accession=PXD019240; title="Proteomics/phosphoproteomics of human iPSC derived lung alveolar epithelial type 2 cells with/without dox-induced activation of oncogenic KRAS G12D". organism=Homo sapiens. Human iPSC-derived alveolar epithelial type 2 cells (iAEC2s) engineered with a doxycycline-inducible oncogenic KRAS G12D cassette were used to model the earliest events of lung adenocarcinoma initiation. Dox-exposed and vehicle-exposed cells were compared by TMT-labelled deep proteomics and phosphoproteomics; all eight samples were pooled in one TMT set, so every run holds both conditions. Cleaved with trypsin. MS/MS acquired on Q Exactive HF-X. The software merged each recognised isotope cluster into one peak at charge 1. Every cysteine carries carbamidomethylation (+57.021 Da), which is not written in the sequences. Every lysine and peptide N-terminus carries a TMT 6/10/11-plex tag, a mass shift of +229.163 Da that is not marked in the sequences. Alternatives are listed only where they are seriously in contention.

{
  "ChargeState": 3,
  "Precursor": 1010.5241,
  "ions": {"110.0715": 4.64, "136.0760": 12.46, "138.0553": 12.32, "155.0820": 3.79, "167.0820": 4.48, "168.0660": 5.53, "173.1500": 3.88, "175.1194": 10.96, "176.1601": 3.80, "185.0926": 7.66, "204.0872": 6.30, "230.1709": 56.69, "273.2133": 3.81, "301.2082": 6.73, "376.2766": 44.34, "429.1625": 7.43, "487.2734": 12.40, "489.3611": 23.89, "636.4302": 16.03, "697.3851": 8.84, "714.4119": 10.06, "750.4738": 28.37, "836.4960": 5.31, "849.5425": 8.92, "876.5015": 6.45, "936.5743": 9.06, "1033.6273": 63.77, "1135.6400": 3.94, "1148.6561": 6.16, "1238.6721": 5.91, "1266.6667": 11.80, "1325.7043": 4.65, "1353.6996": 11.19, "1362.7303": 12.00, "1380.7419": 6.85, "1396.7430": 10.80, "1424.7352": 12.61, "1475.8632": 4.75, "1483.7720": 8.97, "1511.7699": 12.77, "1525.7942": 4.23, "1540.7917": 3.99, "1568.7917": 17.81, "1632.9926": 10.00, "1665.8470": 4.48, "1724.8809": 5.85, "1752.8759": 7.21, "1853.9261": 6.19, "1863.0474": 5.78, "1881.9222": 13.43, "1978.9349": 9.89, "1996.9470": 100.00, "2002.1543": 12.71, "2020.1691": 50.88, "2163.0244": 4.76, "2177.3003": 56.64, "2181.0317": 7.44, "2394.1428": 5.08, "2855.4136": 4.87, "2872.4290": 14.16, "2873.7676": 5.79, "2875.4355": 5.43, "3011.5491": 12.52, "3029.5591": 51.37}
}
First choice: AGEARPGPTAESASGPSEDPSVNFLK
Estimated confidence: very strong, 99%
PTMs: only the fixed ones | Formula: C125[13C]8H211N33[15N]2O45 | Calculated mass: 3028.5507 Da | Precursor error: -0.1 ppm | Explained intensity: 69% | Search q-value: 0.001 | Protein: Sequestosome-1 (SQSTM1, Q13501) | Location: 213-238
Assigned peaks: 1996.9470 = b19 | 1033.6273 = y7 | 230.1709 = intact tag | 3029.5591 = prec | 376.2766 = y1 | 750.4738 = y4 | 489.3611 = y2 | 1568.7917 = b15 | 636.4302 = y3 | 1881.9222 = b18 | 1511.7699 = b14 | 1424.7352 = b13 | 487.2734 = b3 | 1266.6667 = b11 | 1353.6996 = b12 | 1396.7430 = a13 | 714.4119 = b5 | 1978.9349 = b19-H2O | 936.5743 = y6 | 1483.7720 = a14 | 849.5425 = y5 | 697.3851 = b5-NH3 | 185.0926 = internal-PS | 2181.0317 = b21 | 429.1625 = internal-PSED | 1752.8759 = b17 | 301.2082 = b1 | 1853.9261 = a18 | 1148.6561 = y8 | 1238.6721 = a11 | 1724.8809 = a17 | 2394.1428 = b23 | 2163.0244 = b21-H2O | 1325.7043 = a12 | 167.0820 = internal-PS-H2O | 1665.8470 = b16 | 1540.7917 = a15 | 273.2133 = a1 | 155.0820 = internal-PG